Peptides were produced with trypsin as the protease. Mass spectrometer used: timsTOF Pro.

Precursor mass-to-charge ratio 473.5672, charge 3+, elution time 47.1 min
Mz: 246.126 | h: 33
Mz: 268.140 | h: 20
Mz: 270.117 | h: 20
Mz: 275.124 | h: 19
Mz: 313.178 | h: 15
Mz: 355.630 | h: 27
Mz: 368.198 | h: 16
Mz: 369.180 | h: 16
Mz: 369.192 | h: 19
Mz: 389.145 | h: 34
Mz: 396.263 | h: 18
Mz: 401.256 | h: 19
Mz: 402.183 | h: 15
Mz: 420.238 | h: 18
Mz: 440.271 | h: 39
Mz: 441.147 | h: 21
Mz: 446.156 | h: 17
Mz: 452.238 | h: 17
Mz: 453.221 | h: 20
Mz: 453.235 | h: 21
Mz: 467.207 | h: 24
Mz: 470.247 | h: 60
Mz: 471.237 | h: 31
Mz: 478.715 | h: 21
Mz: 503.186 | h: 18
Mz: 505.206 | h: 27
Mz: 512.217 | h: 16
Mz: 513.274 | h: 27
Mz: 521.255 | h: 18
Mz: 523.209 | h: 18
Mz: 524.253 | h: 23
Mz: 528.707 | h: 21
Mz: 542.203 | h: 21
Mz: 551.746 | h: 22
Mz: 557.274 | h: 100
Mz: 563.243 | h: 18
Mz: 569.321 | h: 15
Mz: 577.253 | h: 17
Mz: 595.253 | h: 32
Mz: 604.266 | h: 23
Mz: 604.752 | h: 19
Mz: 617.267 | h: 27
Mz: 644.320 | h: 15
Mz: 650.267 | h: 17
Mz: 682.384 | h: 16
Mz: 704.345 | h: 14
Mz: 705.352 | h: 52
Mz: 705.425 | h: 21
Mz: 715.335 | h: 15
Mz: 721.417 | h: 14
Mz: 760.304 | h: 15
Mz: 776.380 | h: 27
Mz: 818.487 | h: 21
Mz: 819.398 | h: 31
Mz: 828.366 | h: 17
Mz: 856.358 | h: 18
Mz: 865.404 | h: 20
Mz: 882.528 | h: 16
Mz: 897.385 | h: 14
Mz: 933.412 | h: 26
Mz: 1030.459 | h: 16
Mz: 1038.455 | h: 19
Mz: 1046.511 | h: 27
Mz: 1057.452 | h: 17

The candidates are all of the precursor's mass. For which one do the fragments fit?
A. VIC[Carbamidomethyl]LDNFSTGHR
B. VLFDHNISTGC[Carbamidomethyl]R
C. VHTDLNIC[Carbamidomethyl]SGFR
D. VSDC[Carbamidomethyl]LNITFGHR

Answer: A
b and y ions that find a matching peak: 8 for A, 0 for B, 0 for C and 1 for D.

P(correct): 99%
Peak identities:
369.19  y3+
389.15  int. C[Carbamidomethyl]LD
452.24  y4-H2O+
453.22  y4-NH3+
467.21  y8++
470.25  y4+
503.19  int. C[Carbamidomethyl]LDN
557.27  y5+
595.25  y10-NH3++
704.35  y6+
715.34  b6+
933.41  y8+
1046.51  y9+